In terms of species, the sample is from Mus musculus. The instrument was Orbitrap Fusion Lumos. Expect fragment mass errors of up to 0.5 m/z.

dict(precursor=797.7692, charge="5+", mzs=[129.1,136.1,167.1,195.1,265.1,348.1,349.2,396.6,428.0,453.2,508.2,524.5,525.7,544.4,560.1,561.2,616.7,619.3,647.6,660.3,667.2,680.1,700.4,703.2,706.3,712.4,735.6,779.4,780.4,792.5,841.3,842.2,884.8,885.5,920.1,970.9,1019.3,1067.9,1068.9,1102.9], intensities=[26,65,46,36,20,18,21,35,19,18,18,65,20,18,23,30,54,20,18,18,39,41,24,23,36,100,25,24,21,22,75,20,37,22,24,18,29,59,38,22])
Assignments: no ion series assigned
Top hit: unknown
Neutral mass: 3983.810 Da